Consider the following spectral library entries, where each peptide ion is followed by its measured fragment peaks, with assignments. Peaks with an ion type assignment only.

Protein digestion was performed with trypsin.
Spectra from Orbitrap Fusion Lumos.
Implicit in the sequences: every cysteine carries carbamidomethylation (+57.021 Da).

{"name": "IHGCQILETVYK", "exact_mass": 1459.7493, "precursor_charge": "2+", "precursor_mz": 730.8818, "mz": [101.071, 110.071, 129.102, 130.086, 136.076, 147.113, 195.089, 223.155, 251.150, 292.164, 308.170, 310.175, 346.117, 355.176, 402.180, 409.242, 411.717, 459.200, 468.201, 483.176, 510.291, 596.259, 639.335, 681.345, 709.344, 752.418, 822.426, 865.503, 951.472, 993.556, 1034.503, 1052.515, 1133.578, 1151.583, 1153.593, 1192.598, 1210.610, 1329.660, 1347.668], "I": [4, 39, 20, 11, 23, 25, 10, 27, 91, 7, 16, 62, 11, 5, 3, 9, 4, 11, 5, 5, 21, 22, 17, 8, 37, 15, 16, 9, 15, 4, 32, 19, 6, 5, 17, 3, 88, 11, 100], "ion": ["Imm-Q", "Imm-H", "y1-H2O", "y1-NH3", "Imm-Y", "y1", "internal HG", "a2", "b2", "y2-H2O", "b3", "y2", "internal GCQ", "b6++", "internal CQI", "y3", "b7++", "internal GCQI", "b4", "internal HGCQ", "y4", "b5", "y5", "a6", "b6", "y6", "b7", "y7", "b8", "y8", "b9-H2O", "b9", "b10-H2O", "b10", "y9", "y10-H2O", "y10", "y11-H2O", "y11"]}
Chance of being right: 99%